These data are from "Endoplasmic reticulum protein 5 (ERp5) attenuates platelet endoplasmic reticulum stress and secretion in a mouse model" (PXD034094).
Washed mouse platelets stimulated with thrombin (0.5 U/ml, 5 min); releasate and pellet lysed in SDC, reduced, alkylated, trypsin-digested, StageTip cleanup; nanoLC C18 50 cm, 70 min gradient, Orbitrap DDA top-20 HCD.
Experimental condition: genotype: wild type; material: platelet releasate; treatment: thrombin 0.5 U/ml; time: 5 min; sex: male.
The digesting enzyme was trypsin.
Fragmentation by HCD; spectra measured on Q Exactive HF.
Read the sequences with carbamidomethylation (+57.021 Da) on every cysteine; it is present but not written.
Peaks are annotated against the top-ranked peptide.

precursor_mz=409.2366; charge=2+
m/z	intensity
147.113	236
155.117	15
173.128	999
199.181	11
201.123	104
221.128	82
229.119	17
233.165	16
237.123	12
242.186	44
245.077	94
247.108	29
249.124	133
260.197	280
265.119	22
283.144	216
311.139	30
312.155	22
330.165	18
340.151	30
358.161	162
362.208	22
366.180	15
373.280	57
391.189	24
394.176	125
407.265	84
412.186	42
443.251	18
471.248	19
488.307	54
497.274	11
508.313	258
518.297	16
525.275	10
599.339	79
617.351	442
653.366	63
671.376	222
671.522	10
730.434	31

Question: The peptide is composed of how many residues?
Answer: Peptide length = 7 residues.

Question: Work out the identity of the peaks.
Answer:
| m/z | ion |
|---|---|
| 147.11 | y1 +K |
| 260.20 | y2 +L |
| 373.28 | y3 +L |
| 488.31 | y4 +D |
| 617.35 | y5 +E |
| 730.43 | y6 +I |
| 201.12 | b2 +SI |
| 330.17 | b3 +E |
| 242.19 | y2-H2O |
| 599.34 | y5-H2O |
| 312.16 | b3-H2O |
| 173.13 | a2 |
| 229.12 | int(DL) |
| 245.08 | int(ED) |
| 340.15 | int(IED-H2O) |
| 358.16 | int(IED) |
| 471.25 | int(IEDL) |

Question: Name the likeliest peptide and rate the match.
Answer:
* SIEDLLK (0.99)

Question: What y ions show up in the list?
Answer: y1, y2, y3, y4, y5 and y6.